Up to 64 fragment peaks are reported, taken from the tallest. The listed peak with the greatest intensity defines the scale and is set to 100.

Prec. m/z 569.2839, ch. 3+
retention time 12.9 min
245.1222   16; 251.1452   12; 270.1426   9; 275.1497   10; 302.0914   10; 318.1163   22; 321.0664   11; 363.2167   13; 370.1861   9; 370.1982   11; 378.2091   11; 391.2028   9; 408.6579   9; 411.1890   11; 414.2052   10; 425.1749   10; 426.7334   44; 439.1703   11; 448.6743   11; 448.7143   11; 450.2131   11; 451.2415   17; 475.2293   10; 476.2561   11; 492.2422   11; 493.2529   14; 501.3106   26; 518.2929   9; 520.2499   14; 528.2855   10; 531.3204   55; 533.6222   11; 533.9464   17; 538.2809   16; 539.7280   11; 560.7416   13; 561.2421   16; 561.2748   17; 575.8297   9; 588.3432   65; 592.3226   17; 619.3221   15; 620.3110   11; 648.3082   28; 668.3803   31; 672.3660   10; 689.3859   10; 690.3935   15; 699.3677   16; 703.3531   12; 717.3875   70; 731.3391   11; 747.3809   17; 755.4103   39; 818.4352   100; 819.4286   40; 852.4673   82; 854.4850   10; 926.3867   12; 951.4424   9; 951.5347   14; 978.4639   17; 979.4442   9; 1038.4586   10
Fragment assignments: 531.3204 [y(5)+], 668.3803 [y(6)+], 755.4103 [y(7)+], 378.2091 [y(7)++], 852.4673 [y(8)+], 426.7334 [y(8)++], 951.5347 [y(9)+], 951.4424 [b(8)+], 1038.4586 [b(9)+], 245.1222 [y(2)-NH3+]
ID: EC[+57.0215]H[+15.9949]LAQVPSHAVVSR
Probability correct: 35%

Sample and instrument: The biological source of the sample is Mus musculus. Sample details: material: spleen macrophages; health: beta-thalassemia; genotype: Hbbth3/+ (heterozygous beta1/beta2 globin deletion). For digestion, trypsin was used. Data were collected on timsTOF Pro 2.